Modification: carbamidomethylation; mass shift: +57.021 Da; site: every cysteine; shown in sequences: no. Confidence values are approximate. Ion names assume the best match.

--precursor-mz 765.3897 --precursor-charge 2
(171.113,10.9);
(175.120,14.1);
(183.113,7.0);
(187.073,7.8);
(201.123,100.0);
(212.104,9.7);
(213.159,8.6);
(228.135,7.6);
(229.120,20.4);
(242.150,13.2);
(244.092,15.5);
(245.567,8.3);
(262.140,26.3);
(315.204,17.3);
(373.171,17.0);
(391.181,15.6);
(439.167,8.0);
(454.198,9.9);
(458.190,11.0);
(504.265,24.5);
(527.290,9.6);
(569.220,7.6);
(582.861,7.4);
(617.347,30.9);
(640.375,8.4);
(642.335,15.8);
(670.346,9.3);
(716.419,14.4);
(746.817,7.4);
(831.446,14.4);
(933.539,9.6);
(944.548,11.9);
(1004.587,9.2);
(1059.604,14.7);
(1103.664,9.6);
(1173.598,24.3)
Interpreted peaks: a2 (201.123), internal-VL (213.159), internal-NL (228.135), b2 (229.120), internal-IQ (242.150), internal-QD (244.092), y2 (262.140), y3-H2O (373.171), y3 (391.181), b4-H2O (454.198), internal-DNLD (458.190), y4 (504.265), b5-NH3 (569.220), y5 (617.347), y11-H2O++ (642.335), y6 (716.419), y7 (831.446), y10 (1173.598)
Best hit: DIQDNLDVLLEDK, 99%
Mods: none
Molecular formula: C65H108N16O26
Theoretical neutral mass: 1528.7621 Da
Share of listed intensity explained: 68%
Backbone bonds with an ion: 8 of 12
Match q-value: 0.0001
From protein: Shikimate dehydrogenase (NADP(+)) (aroE, Q1LIV0)
Residues: 125-137
Organism: Cupriavidus metallidurans

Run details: The sample was taken from Cupriavidus metallidurans CH34. Sample conditions: medium: Tris-buffered mineral salt medium with sodium gluconate. Digestion enzyme: trypsin. MS2 spectra: HCD, acquired on Orbitrap Exploris 480.